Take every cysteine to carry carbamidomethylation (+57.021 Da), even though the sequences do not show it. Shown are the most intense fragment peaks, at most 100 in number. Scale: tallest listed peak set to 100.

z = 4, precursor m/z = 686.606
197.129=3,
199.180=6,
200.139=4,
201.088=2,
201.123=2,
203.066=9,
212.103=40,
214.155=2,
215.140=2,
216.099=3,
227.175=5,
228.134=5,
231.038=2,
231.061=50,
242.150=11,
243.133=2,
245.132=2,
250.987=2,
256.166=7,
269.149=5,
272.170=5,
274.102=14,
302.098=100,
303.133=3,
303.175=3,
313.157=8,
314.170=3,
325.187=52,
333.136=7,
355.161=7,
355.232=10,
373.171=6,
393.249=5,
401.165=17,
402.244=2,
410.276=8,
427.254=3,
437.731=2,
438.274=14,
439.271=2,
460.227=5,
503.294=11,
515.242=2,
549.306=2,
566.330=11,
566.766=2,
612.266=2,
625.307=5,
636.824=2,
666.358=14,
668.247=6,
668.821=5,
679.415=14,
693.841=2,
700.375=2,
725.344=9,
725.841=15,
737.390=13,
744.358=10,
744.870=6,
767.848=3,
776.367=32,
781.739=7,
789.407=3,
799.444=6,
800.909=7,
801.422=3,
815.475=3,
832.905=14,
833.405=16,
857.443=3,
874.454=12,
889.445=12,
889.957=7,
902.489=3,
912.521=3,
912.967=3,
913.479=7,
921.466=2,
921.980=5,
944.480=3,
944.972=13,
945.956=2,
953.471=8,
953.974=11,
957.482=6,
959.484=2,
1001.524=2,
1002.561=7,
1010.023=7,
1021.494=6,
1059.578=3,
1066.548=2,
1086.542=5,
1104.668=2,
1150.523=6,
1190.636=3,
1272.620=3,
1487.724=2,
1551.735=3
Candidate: DDAVPNLIQLITNSVEM[Oxidation]HAYTVQR
Reliability: probable, 90%
Calculated monoisotopic mass: 2742.3647 Da
Intensity explained: 78%
Bonds covered: 20 of 23
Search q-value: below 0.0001
Protein: AP-1 complex subunit gamma-1 (AP1G1, O43747)
Position in protein: 435-458
Protein's organism: Homo sapiens
Measured neutral mass: 2742.395 Da
Order taken from the database: P5-N6, Q23-R24
Peak assignments:
- y2, 303.175
- y3, 402.244
- y4, 503.294
- y5, 666.358
- y6, 737.390
- y7, 874.454
- y7(2+), 437.731
- y8, 1021.494
- y9, 1150.523
- y10(2+), 625.307
- y11(2+), 668.821
- y12(2+), 725.841
- y13, 1551.735
- y13(2+), 776.367
- y14(2+), 832.905
- y15(2+), 889.445
- y16(2+), 953.471
- y17(2+), 1010.023
- y18(2+), 1066.548
- y20(3+), 781.739
- b2, 231.061
- b3, 302.098
- b4, 401.165
- b6, 612.266
- b7, 725.344
- y7-NH3, 857.443
- y9-H2O(2+), 566.766
- y11-CH4SO(2+), 636.824
- y12-CH4SO(2+), 693.841
- y13-CH4SO, 1487.724
- y13-NH3(2+), 767.848
- y14-CH4SO(2+), 800.909
- y16-H2O(2+), 944.480
- y16-NH3(2+), 944.972
- y17-NH3(2+), 1001.524
- a2, 203.066
- a3, 274.102
- a4, 373.171
- int VP, 197.129
- int LI-CO, 199.180
- int NL-CO, 200.139
- int TV, 201.123
- int PN, 212.103
- int IQ-CO, 214.155
- int IT, 215.140
- int TN, 216.099
- int LI, 227.175
- int NL, 228.134
- int IQ, 242.150
- int PNL, 325.187
- int LIQ, 355.232
- int PNLI, 438.274
- int PNLIQ, 566.330
- int PNLIQL, 679.415
- y14(2+) isotope, 833.405
- y16(2+) isotope, 953.974

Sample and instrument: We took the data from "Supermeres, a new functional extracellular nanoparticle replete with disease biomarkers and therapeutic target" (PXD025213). The sample is from Homo sapiens. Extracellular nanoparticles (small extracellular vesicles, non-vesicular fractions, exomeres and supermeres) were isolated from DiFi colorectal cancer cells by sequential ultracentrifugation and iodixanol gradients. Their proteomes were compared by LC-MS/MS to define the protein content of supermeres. The protease here was trypsin. These are HCD spectra acquired on Q Exactive Plus.